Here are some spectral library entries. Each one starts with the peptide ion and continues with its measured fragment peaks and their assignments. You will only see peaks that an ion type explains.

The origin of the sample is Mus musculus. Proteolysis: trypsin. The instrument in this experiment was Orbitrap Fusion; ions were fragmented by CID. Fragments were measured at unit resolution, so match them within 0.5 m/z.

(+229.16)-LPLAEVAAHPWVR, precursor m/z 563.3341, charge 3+
(347.9, 18) <y5²⁺>
(418.9, 18) <y7²⁺>
(426.7, 33) <b6²⁺>
(460.3, 14) <y3>
(462.5, 29) <b7²⁺>
(468.4, 30) <y8²⁺>
(553.6, 40) <b3>
(557.4, 93) <y4>
(558.4, 17) <y4 isotope>
(694.5, 54) <y5>
(695.4, 16) <y5 isotope>
(753.6, 100) <b5>
(754.6, 22) <b5 isotope>
(765.5, 51) <y6>
(994.6, 33) <b8>
Estimated probability: 0.99